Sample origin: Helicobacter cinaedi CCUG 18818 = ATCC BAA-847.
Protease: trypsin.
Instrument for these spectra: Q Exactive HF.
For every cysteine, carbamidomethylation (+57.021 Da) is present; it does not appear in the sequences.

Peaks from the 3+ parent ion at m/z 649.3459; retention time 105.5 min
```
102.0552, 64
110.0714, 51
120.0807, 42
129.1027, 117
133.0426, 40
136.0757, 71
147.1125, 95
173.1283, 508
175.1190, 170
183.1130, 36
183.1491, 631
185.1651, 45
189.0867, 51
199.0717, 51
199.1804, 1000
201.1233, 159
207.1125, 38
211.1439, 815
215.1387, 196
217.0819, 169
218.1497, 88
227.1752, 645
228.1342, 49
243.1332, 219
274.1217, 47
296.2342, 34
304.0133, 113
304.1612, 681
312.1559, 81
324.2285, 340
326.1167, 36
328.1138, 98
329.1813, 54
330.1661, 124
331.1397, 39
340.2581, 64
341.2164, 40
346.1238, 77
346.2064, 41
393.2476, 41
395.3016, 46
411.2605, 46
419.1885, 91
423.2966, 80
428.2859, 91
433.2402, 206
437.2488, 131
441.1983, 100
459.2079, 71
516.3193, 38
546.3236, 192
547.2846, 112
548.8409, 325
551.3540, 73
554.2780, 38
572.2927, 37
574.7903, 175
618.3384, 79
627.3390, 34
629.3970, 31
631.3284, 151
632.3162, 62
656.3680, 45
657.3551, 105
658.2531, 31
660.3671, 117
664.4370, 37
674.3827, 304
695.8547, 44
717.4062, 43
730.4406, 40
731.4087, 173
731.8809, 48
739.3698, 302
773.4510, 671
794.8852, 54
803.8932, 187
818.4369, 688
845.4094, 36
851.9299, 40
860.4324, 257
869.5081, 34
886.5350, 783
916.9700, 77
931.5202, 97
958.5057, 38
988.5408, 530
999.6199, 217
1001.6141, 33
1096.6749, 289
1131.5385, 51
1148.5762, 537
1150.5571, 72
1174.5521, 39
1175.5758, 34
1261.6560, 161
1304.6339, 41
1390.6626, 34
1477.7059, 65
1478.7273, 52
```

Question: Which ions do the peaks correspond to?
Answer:
175.12 y1 +R
304.16 y2 +E
419.19 y3 +D
547.28 y4 +K
660.37 y5 +L
731.41 y6 +A
818.44 y7 +S
931.52 y8 +I
988.54 y9 +G
1148.58 y10 +C
574.79 y10++
1261.66 y11 +L
631.33 y11++
695.85 y12++ +E
739.37 y13++ +S
803.89 y14++ +E
860.43 y15++ +L
916.97 y16++ +L
227.18 b2 +IL
340.26 b3 +L
1131.54 y10-NH3
794.89 y14-H2O++
199.18 a2
189.09 int ES-CO
199.07 int ES-H2O
215.14 int LE-CO
217.08 int ES
243.13 int LE
274.12 int LC
312.16 int LES-H2O
328.11 int ESE-H2O
329.18 int GISA
330.17 int LES
346.12 int ESE
459.21 int LESE
102.06 Imm-E
133.04 Imm-C(cam)

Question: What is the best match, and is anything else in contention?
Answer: {"ILLESELCGISALKDER": 0.99}
Probably co-isolated: SIPLIVQISQAK/2 at m/z 648.90, with y1 147.11, b2 201.12, y2 218.15, y3 346.21, b4 411.26, y4 433.24, y5 546.32, y6 674.38, y7 773.45, y8 886.54, y9 999.62, y10 1096.67